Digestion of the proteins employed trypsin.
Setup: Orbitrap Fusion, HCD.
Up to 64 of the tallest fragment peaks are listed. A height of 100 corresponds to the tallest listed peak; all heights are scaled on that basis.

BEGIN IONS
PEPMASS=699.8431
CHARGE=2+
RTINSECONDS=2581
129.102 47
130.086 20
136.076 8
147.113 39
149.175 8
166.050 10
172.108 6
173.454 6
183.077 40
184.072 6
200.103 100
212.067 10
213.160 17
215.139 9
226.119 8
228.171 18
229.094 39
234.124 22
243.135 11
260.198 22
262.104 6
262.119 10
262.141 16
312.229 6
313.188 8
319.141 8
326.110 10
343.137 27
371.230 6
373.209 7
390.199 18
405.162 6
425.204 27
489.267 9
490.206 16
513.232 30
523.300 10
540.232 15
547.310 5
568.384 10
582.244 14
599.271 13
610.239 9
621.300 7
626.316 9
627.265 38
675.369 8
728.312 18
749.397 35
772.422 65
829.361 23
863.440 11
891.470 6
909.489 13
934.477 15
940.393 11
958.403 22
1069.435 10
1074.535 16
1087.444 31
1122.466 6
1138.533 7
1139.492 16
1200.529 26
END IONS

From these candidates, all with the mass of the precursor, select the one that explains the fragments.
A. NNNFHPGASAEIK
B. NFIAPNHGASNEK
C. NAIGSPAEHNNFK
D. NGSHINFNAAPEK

Best fit: A
b and y ions that find a matching peak: 11 for A, 3 for B, 1 for C and 2 for D.

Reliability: 99%
Assignments:
y8	772.422
y1-H2O	129.102
y1	147.113
b2	229.094
b5	627.265
internal-PGASAE	513.232
b3	343.137
y2	260.198
y1-NH3	130.086
b11	1139.492
b4	490.206
y9	909.489
a5	599.271
b3-NH3	326.110
b2-NH3	212.067
b5-NH3	610.239
y7	675.369
internal-PGA	226.119
y9-H2O	891.470
y3-H2O	371.230
b11-NH3	1122.466
y5	547.310
Another precursor seems to contribute: AQIEETTSDYDK/2 at m/z 700.32, with b2 200.103, y2 262.141, b3 313.188, y3 425.204, y4 540.232, y6 728.312, y7 829.361, y8 958.403, y9 1087.444, y10 1200.529